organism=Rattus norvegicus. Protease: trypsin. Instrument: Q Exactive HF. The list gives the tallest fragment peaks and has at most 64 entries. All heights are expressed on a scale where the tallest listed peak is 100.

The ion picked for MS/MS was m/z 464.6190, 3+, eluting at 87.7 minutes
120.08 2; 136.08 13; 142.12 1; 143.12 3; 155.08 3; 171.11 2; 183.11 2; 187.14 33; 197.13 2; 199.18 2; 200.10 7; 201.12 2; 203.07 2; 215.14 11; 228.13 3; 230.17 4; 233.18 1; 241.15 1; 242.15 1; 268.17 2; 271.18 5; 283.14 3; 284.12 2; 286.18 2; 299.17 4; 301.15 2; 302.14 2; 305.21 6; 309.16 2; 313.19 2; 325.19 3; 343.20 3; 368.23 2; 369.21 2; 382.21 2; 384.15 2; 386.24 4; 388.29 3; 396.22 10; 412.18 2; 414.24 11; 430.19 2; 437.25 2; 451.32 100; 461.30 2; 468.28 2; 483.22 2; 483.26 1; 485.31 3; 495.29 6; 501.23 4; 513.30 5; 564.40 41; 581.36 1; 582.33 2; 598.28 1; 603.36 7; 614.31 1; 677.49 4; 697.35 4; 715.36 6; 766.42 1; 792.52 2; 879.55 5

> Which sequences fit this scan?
{"TLAGAVSDLLK[+304.2071]": "firm"}

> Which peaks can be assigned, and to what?
y1	451.32
y2	564.40
y3	677.49
y4	792.52
y5	879.55
b2	215.14
b3	286.18
b4	343.20
b5	414.24
b6	513.30
b8	715.36
b2-H2O	197.13
b3-H2O	268.17
b4-H2O	325.19
b5-H2O	396.22
b6-H2O	495.29
b7-H2O	582.33
b8-H2O	697.35
a2	187.14
a5	386.24
a6	485.31
internal AV-CO	143.12
internal AV	171.11
internal AGA	200.10
internal SD	203.07
internal GAV	228.13
internal LAG	242.15
internal VSD-H2O	284.12
internal AGAV	299.17
internal VSD	302.14
internal LAGA	313.19
tag ion	305.21

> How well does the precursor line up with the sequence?
A theoretical m/z of 464.6192 puts the error at -0.3 ppm.

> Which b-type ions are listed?
b2, b3, b4, b5, b6 and b8.

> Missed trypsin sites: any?
No missed sites.